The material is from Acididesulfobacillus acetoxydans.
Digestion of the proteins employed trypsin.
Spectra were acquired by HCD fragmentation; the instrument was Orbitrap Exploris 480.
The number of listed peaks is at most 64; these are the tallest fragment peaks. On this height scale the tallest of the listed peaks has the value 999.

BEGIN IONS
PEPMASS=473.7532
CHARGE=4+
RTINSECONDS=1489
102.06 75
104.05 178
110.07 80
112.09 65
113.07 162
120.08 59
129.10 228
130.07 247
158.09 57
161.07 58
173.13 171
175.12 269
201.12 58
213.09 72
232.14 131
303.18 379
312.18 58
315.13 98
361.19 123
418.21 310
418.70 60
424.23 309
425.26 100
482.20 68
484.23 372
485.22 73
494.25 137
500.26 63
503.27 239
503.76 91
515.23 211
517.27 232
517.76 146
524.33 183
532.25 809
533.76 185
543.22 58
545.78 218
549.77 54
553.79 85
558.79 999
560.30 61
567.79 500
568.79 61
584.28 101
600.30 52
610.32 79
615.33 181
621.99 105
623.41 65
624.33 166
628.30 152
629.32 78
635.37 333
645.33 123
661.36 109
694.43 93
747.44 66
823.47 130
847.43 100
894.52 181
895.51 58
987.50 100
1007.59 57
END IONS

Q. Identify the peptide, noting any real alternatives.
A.
  IRVEHPDWTLINDAGR	99%

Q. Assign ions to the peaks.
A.
mz,ion
102.06,E immonium
110.07,H immonium
112.09,R-NH3 immonium
158.09,y1-NH3
175.12,y1
213.09,internal PD
232.14,y2
303.18,y3
418.21,y4
424.23,b7 2+
515.23,y5-NH3
517.27,b8 2+
532.25,y5
558.79,b9-H2O 2+
567.79,b9 2+
615.33,b10-H2O 2+
624.33,b10 2+
628.30,y6-NH3
629.32,y11 2+
635.37,b5
645.33,y6

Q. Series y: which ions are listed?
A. y1, y2, y3, y4, y5, y6 and y11.

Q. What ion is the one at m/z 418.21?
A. m/z 418.21: y4, the last 4 residues (DAGR), charge 1+.